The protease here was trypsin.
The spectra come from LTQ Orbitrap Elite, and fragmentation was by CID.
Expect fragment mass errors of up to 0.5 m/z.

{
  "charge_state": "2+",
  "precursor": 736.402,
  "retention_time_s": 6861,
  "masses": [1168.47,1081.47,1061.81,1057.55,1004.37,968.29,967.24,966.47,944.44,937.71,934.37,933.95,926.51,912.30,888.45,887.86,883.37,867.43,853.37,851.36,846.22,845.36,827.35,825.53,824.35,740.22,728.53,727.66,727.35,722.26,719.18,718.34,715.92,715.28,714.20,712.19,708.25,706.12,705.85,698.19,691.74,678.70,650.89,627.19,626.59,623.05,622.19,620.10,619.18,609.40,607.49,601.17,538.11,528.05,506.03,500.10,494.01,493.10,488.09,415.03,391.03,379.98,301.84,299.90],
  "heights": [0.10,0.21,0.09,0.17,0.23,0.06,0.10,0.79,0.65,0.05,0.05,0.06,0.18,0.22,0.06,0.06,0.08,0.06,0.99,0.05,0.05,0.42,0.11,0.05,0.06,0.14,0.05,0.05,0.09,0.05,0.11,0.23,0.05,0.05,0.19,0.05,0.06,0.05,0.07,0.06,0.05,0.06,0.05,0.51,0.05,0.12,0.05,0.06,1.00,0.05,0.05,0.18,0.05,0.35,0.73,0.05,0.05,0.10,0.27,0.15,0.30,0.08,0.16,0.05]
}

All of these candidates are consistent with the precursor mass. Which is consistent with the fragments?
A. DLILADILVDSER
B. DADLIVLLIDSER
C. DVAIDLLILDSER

Option B: DADLIVLLIDSER.

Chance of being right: 0.99
Explained peaks:
301.84: b3
391.03: y3
415.03: b4
488.09: y4-H2O
500.10: a5
506.03: y4
528.05: b5
601.17: y5-H2O
619.18: y5
620.10: y5 M+1
627.19: b6
714.20: y6-H2O
722.26: b7-H2O
727.35: parent-H2O 2+
740.22: b7
827.35: y7-H2O
845.36: y7
846.22: y7 M+1
853.37: b8
944.44: y8
966.47: b9
1057.55: y9
1081.47: b10
1168.47: b11